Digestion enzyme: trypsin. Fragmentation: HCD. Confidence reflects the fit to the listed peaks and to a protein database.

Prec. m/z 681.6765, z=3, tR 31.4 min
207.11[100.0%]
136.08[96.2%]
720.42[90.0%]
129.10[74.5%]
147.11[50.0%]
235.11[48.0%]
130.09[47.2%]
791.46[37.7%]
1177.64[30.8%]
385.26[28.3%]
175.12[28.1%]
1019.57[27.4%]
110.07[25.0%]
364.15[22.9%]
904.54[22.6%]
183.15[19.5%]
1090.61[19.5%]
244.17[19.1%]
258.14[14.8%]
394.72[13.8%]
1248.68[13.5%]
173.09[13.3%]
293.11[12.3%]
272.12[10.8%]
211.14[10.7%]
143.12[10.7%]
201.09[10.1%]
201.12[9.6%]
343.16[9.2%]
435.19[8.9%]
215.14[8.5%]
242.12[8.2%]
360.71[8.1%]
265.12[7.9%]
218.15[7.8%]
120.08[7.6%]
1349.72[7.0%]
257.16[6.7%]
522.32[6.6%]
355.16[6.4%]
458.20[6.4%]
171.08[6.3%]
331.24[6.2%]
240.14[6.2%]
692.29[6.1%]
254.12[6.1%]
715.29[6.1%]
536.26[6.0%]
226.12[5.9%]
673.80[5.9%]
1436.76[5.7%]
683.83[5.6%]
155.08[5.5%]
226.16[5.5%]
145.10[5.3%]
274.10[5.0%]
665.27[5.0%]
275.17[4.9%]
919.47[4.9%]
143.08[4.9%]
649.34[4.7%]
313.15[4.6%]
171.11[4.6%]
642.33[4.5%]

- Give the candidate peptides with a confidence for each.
  #1 AYEAATATASSDLAPTHPIR (confidence 98%)

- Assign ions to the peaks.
    207.11 a2
  136.08 imm. Y
  720.42 y6
  235.11 b2
  791.46 y7
  385.26 y3
  175.12 y1
  1019.57 y9
  110.07 imm. H
  364.15 b3
  904.54 y8
  183.15 internal PI-CO
  173.09 internal AT
  293.11 internal YE
  272.12 internal EAA
  211.14 internal PI
  201.09 internal EA
  435.19 b4
  360.71 y6++
  265.12 internal YE-CO
  522.32 y4
  254.12 internal EAA-H2O
  1436.76 y14
  155.08 internal AT-H2O
  145.10 internal AT-CO
  143.08 internal AA

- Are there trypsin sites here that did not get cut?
  Missed cleavages: none.

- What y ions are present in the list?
  y1, y3, y4, y6, y7, y8, y9 and y14.